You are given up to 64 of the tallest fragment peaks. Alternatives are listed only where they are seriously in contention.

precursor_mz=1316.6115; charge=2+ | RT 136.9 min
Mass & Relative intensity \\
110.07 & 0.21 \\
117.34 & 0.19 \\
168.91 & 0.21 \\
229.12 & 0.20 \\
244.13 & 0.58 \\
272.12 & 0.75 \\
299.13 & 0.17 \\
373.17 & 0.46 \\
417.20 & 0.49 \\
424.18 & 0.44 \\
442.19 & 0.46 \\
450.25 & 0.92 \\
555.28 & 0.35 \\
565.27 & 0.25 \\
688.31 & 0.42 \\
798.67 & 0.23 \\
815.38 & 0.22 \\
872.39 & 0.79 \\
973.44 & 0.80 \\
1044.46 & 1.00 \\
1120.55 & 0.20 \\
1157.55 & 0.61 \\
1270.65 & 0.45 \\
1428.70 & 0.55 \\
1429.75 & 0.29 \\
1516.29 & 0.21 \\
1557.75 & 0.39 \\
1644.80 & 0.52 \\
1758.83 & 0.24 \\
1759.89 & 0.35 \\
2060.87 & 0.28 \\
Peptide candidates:
* [+57.0215]-DVTSLDWNSEGTLLATGSYDGFAR (prob. 70%)
Neutral mass: 2631.208 Da
Assigned peaks:
244.13,a2
272.12,b2
373.17,b3
417.20,internal TSLD
442.19,b4-H2O
450.25,y4
555.28,b5-H2O
565.27,y5
688.31,b6
815.38,y7
872.39,y8
973.44,y9
1044.46,y10
1157.55,y11
1270.65,y12
1428.70,y14
1557.75,y15
1644.80,y16
1758.83,y17

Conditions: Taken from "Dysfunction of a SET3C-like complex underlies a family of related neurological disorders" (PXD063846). Sample source (organism): Mus musculus. Conditions of this sample: strain: Flp-In T-REx 293; material: cells; genotype: TBLR1 knockout; treatment: bait: wild-type TBLR1-mCherry. Digestion protease: trypsin. Which fragmentation method? HCD.